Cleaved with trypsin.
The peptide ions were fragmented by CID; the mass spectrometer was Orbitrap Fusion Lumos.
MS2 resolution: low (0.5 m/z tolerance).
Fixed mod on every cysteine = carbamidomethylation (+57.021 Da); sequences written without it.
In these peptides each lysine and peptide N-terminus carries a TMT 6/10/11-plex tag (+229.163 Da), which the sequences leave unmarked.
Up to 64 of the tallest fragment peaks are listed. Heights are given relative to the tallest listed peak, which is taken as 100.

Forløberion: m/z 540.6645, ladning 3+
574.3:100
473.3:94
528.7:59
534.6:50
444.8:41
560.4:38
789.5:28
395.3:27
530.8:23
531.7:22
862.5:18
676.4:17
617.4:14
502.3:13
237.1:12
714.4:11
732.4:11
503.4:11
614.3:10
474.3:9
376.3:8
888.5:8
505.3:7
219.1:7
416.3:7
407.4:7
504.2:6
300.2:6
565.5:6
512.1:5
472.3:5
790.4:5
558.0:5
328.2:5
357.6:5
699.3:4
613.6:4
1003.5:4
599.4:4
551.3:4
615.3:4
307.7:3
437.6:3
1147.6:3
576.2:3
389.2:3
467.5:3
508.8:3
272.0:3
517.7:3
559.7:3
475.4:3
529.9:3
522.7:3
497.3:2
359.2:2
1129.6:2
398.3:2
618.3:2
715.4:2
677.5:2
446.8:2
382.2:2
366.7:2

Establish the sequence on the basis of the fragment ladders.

Taking the precursor at m/z 540.6645 with its charge of 3+, we get a neutral mass of 1618.972 Da.

y ladder (C-terminus first), start = water + proton (19.018):
y1 376.3: +357.3 = K(+229.16)
y2 473.3: +97.0 = P
y3 560.4: +87.1 = S
y4 617.4: +57.0 = G
y5 732.4: +115.0 = D
From the last y ion up to MH+: 887.6 = an unassigned stretch

b series from the N-terminal end, starting value H+ (1.007):
b(n) 676.4: +675.4 = an unassigned stretch
b(n) 789.5: +113.1 = L/I
b(n) 888.5: +99.0 = V
b(n) 1003.5: +115.0 = D
b(n) 1147.6: +144.1 = perhaps G + S (order unknown)
Remaining mass between the last b ion and MH+ - H2O: 454.4 = perhaps K(+229.16) + P (order unknown)

Partial sequence: <675.4>LVDGSPK. Mass does not tell L from I, so L stands for either.

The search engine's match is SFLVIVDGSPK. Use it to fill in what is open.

675.4 Da is [+229.1629]-SFLV, whose residues add up to 675.416.
Total: 1618.970 Da calculated, 1618.972 Da from the precursor.

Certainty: almost certain, 99%
Annotation:
ion	m/z
y1 +K	376.3
y2 +P	473.3
y2^2+	237.1
y3 +S	560.4
y4 +G	617.4
y5 +D	732.4
y6^2+ +V	416.3
b4	676.4
b5 +I	789.5
b5^2+	395.3
b6 +V	888.5
b6^2+	444.8
b7 +D	1003.5
b7^2+	502.3
b8^2+ +G	530.8
b9 +S	1147.6
b9^2+	574.3
y1-NH3	359.2
y4-H2O	599.4
y5-H2O	714.4
b9-H2O	1129.6
b10-H2O^2+ or b10-NH3^2+	614.3
prec-H2O^3+	534.6
y2 13C	474.3
y4 13C	618.3
b4 13C	677.5
b5 13C	790.4